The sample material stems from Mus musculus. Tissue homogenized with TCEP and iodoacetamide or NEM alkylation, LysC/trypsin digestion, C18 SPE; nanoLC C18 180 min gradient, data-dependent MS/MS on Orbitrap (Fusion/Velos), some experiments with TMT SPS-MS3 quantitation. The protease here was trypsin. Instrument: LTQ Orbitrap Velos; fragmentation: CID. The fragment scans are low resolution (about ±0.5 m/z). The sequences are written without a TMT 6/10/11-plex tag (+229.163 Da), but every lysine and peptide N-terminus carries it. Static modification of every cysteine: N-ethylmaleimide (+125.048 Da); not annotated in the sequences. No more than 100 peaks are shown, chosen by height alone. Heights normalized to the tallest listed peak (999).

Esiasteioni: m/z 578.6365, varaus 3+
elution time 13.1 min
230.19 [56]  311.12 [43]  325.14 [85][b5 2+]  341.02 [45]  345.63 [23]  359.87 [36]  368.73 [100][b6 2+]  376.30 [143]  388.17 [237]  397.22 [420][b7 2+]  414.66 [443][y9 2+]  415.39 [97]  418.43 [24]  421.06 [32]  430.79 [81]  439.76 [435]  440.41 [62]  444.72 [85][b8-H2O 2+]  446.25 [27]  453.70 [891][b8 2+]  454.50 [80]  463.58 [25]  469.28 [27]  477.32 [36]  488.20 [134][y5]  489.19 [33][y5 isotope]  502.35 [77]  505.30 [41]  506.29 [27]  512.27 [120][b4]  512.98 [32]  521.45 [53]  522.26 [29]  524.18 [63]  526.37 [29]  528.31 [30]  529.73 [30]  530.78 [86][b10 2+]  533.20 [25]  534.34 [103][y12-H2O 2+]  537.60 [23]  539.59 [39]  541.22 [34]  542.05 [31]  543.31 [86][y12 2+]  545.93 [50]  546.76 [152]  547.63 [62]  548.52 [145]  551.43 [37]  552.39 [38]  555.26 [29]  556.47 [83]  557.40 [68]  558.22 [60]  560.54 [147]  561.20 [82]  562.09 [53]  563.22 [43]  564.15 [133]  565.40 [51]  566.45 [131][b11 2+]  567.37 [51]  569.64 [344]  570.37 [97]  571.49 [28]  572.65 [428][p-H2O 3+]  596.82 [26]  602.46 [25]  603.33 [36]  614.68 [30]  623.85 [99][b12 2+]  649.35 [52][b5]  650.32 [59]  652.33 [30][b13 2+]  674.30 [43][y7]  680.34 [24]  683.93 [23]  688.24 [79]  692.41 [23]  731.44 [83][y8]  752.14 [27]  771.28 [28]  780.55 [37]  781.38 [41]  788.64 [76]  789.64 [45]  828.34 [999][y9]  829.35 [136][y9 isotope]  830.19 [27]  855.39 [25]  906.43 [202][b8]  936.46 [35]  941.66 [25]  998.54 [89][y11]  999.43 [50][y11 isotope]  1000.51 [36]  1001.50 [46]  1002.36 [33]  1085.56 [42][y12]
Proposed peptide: GPAGHSGLPGADGAQGR (firm)
PTMs: only the fixed ones | Elemental formula: C69[13C]4H117N24[15N]O24 | Calculated monoisotopic mass: 1732.8808 Da | Precursor error: +4.0 ppm | Intensity explained: 52% | Backbone bonds with an ion: 10 of 16 | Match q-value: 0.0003 | From protein: Collagen type V alpha 3 chain (Col5a3, Q9JLI2) | Residues: 1105-1121 | Protein's organism: Mus musculus | Order not shown by the fragments: G1-G4, A14-R17